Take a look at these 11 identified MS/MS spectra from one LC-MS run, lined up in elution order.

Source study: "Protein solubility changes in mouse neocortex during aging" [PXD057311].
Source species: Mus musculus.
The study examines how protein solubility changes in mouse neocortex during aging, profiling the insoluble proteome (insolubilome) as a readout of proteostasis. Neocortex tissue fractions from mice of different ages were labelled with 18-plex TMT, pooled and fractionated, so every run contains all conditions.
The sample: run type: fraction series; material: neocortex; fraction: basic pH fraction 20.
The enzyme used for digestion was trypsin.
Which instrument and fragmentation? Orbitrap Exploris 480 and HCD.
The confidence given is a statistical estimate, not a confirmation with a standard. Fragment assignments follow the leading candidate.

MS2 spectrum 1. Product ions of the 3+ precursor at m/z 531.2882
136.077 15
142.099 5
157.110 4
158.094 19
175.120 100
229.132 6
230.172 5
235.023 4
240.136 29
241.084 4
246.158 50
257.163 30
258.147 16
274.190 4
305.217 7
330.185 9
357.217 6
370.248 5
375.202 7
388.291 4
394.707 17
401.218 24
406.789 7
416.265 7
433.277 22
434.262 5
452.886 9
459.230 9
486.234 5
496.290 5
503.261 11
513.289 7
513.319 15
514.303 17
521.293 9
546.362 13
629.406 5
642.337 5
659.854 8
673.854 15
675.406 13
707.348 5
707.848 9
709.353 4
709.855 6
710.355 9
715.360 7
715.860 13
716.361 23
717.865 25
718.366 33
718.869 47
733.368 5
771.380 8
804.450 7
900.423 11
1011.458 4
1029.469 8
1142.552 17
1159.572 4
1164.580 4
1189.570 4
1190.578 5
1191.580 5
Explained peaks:
175.120  y1
246.158  y2
375.202  y3
503.261  y4
330.185  y5^2+
394.707  y6^2+
459.230  y7^2+
1159.572  y9
433.277  b1
546.362  b2
675.406  b3
804.450  b4
673.854  b8^2+
157.110  y1-18
158.094  y1-17
229.132  y2-17
486.234  y4-17
642.337  y5-17
771.380  y6-17
900.423  y7-17
1029.469  y8-17
1142.552  y9-17
305.217  tag ion
Likeliest peptide: (tmtpro)-QLEEERQEAR
Probability: 99%

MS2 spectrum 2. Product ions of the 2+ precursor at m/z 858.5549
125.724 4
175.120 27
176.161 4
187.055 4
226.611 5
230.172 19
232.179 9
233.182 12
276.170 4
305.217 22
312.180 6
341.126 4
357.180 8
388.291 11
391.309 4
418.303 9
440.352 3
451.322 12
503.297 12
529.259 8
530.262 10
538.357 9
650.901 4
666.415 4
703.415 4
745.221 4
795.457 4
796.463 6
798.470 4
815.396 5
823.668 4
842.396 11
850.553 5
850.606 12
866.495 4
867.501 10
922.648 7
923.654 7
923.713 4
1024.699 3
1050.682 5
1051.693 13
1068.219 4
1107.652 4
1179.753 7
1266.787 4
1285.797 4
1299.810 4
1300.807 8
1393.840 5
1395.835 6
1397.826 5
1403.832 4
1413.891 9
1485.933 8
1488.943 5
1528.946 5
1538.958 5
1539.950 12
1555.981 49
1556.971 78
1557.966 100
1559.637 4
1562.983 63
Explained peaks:
451.322  y1
538.357  y2
666.415  y3
795.457  y4
866.495  y5
418.303  b1
850.606  b2
1050.682  b4
305.217  tag ion
Likeliest peptide: (tmtpro)-LK(tmtpro)AEQSK(tmtpro)
Probability: 90%

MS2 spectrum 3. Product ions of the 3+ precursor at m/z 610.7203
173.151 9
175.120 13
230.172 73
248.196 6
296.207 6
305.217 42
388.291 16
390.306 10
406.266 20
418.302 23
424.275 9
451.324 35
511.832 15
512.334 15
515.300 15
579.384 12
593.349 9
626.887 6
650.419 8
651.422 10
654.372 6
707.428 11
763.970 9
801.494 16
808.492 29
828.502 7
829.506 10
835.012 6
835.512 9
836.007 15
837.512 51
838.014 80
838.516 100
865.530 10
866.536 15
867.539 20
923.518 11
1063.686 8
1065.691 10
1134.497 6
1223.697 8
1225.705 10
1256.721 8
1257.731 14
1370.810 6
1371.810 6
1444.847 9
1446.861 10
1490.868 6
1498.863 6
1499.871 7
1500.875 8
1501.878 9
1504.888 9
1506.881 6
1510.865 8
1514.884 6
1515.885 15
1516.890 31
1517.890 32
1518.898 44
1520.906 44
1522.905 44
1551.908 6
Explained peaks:
451.324  y1
579.384  y2
650.419  y3
808.492  y5
923.518  y6
418.302  b1
511.832  b4^2+
390.306  a1
305.217  tag ion
512.334  b4^2+ isotope
Likeliest peptide: (tmtpro)-LGK(tmtpro)DGTAQK(tmtpro)
Probability: 90%

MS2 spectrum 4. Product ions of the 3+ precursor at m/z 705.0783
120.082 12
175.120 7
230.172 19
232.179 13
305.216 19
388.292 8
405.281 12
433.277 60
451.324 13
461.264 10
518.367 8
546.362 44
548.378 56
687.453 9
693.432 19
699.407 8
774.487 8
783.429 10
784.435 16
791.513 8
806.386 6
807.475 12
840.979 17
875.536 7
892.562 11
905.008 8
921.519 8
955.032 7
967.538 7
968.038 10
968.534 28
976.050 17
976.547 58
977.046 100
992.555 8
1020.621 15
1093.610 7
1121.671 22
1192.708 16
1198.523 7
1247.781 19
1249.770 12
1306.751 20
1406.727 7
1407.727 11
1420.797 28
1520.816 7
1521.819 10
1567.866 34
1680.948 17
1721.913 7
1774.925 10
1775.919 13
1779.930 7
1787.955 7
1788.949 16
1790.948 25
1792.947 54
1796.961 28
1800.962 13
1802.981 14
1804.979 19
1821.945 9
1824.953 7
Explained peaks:
451.324  y1
548.378  y2
791.513  y4
892.562  y5
1020.621  y6
1121.671  y7
1192.708  y8
1306.751  y9
1420.797  y10
1567.866  y11
784.435  y11^2+
1680.948  y12
840.979  y12^2+
433.277  b1
546.362  b2
693.432  b3
807.475  b4
921.519  b5
992.555  b6
1093.610  b7
783.429  b11^2+
687.453  y3-17
774.487  y4-17
875.536  y5-17
405.281  a1
518.367  a2
699.407  precursor-17^3+
120.082  imm(F)
305.216  tag ion
Likeliest peptide: (tmtpro)-QIFNNATQTSRPK(tmtpro)
Probability: 99%

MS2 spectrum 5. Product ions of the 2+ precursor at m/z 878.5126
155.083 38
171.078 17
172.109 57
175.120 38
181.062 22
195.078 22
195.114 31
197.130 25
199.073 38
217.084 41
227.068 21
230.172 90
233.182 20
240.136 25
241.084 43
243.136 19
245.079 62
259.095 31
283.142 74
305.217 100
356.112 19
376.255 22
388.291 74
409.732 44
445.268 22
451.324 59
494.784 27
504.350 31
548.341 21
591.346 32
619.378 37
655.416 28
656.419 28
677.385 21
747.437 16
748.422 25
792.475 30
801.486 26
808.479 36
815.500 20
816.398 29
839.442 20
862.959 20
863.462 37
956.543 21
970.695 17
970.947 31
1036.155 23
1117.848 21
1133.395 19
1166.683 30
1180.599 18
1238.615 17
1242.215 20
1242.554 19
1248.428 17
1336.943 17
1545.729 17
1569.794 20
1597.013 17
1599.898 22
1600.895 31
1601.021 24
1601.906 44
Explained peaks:
451.324  y1
655.416  y3
792.475  y4
376.255  b1
591.346  b3
801.486  b5
305.217  tag ion
Likeliest peptide: (tmtpro)-ANTPLYHGFK(tmtpro)
Probability: 90%

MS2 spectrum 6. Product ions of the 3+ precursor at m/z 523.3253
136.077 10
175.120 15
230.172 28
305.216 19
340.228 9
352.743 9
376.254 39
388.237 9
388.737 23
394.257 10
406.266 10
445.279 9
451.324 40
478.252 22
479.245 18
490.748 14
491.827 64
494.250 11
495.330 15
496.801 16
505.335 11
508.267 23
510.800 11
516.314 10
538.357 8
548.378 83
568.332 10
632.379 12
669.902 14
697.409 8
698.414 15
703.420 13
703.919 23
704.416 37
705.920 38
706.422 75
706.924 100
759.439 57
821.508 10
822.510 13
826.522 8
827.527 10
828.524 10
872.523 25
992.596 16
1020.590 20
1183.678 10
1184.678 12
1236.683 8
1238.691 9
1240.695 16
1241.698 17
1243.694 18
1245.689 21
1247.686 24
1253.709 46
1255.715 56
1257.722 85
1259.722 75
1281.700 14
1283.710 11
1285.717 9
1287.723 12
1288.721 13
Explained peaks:
451.324  y1
548.378  y2
388.237  y7^3+
406.266  b1
505.335  b2
388.737  b4^2+
445.279  b5^2+
1020.590  b6
510.800  b6^2+
759.439  b4-17
872.523  b5-17
992.596  a6
305.216  tag ion
Likeliest peptide: (tmtpro)-TVRDLMPK(tmtpro)
Probability: 98%

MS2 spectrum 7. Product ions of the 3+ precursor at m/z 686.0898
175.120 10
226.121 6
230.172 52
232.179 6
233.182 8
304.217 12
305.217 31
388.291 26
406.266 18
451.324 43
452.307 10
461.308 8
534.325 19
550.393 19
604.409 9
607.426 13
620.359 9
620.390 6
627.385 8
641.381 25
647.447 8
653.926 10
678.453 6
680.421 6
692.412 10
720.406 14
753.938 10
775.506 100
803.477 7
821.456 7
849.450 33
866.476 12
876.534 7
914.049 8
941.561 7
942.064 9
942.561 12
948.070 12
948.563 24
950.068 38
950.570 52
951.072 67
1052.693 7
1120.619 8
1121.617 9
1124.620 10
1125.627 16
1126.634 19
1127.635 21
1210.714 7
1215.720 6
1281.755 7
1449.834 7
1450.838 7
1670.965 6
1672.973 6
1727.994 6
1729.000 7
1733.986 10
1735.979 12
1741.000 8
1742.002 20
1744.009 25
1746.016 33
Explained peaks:
451.324  y1
550.393  y2
678.453  y3
775.506  y4
604.409  y5^2+
406.266  b1
534.325  b2
720.406  b3
849.450  b4
1281.755  b5
641.381  b5^2+
753.938  b7^2+
803.477  b8^2+
692.412  a3
821.456  a4
305.217  tag ion
Likeliest peptide: (tmtpro)-TQWEK(tmtpro)PQVK(tmtpro)
Probability: 99%

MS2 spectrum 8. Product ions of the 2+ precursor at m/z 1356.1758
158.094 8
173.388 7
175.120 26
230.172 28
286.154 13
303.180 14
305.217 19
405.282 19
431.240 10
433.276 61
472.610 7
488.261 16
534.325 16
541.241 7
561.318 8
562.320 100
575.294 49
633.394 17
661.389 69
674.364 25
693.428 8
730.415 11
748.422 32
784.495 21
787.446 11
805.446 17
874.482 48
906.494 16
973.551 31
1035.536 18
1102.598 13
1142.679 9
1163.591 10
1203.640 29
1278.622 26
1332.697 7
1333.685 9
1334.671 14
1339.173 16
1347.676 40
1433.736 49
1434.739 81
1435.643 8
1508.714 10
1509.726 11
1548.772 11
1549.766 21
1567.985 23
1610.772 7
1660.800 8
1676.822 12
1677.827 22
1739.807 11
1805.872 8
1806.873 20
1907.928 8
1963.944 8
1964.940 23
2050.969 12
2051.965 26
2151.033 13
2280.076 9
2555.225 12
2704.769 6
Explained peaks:
175.120  y1
303.180  y2
431.240  y3
488.261  y4
575.294  y5
674.364  y6
787.446  y7
874.482  y8
973.551  y9
1102.598  y10
1203.640  y11
1332.697  y12
1433.736  y13
1548.772  y14
1676.822  y15
1805.872  y16
1963.944  y18
2050.969  y19
433.276  b1
562.320  b2
661.389  b3
748.422  b4
805.446  b5
906.494  b6
1035.536  b7
1163.591  b8
1278.622  b9
1508.714  b11
158.094  y1-17
286.154  y2-17
730.415  b4-18
405.282  a1
534.325  a2
633.394  a3
1347.676  precursor-17^2+
305.217  tag ion
1434.739  y13 isotope
1509.726  b11 isotope
1677.827  y15 isotope
2051.965  y19 isotope
Likeliest peptide: (tmtpro)-QEVSGTEQDTETEVSLVSGQQR
Probability: 99%

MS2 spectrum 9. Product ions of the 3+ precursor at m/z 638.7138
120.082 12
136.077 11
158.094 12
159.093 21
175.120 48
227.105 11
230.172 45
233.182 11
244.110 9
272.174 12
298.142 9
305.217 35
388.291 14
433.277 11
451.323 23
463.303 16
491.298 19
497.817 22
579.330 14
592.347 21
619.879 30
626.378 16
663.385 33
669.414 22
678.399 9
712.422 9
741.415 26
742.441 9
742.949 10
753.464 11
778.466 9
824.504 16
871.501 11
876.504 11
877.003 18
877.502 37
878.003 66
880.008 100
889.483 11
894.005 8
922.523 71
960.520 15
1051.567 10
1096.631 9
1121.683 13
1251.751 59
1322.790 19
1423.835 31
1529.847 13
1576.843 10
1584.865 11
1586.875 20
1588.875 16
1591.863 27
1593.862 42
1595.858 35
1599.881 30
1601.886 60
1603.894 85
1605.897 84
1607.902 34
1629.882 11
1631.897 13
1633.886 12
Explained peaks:
451.323  y1
1251.751  y8
626.378  y8^2+
1322.790  y9
1423.835  y10
712.422  y10^2+
491.298  b1
592.347  b2
663.385  b3
889.483  b5
960.520  b6
753.464  y3-17
824.504  y4-17
463.303  a1
298.142  APE internal
136.077  imm(Y)
159.093  imm(W)
305.217  tag ion
Likeliest peptide: (tmtpro)-WTAPEAIAYRK(tmtpro)
Probability: 99%
Probably co-isolated: (tmtpro)-QK(tmtpro)EPFVFASVR, charge 3, m/z 639.39; its peaks: y1 175.120, y5 579.330, y6 678.399, y8 922.523, y9 1051.567

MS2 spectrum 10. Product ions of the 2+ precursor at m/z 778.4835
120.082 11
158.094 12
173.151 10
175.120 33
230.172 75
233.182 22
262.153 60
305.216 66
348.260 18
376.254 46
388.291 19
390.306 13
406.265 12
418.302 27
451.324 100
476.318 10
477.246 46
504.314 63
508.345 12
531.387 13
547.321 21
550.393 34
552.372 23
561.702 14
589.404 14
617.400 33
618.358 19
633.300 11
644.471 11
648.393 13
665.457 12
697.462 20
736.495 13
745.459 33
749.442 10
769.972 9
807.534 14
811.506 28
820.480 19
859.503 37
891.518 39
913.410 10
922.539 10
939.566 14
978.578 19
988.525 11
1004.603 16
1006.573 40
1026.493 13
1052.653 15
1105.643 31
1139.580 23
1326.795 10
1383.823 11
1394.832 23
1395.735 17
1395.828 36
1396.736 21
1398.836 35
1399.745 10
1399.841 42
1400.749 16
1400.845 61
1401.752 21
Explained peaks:
451.324  y1
550.393  y2
697.462  y3
811.506  y4
939.566  y5
1052.653  y6
376.254  b1
504.314  b2
617.400  b3
745.459  b4
859.503  b5
1006.573  b6
1105.643  b7
922.539  y5-17
348.260  a1
476.318  a2
589.404  a3
978.578  a6
769.972  precursor-17^2+
120.082  imm(F)
305.216  tag ion
Likeliest peptide: (tmtpro)-AQLQNFVK(tmtpro)
Probability: 99%

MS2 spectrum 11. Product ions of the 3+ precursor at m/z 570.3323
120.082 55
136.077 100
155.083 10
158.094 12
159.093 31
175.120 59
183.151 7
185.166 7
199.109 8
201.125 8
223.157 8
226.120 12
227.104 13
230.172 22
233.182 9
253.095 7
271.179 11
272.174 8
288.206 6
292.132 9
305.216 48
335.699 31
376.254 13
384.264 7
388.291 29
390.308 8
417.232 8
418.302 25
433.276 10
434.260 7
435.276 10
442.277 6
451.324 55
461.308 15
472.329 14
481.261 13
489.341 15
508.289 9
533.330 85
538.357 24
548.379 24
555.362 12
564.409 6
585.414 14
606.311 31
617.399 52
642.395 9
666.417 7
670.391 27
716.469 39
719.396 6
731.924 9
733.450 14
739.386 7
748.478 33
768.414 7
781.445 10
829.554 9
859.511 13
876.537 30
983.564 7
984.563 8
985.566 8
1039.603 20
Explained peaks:
175.120  y1
288.206  y2
472.329  y4
585.414  y5
748.478  y6
876.537  y7
1039.603  y8
418.302  b1
533.330  b2
670.391  b3
335.699  b3^2+
417.232  b4^2+
481.261  b5^2+
158.094  y1-17
271.179  y2-17
384.264  y3-17
859.511  y7-17
390.308  a1
642.395  a3
253.095  DH internal
292.132  YQ internal
136.077  imm(Y)
305.216  tag ion
Likeliest peptide: (tmtpro)-LDHYQYLALLR
Probability: 99%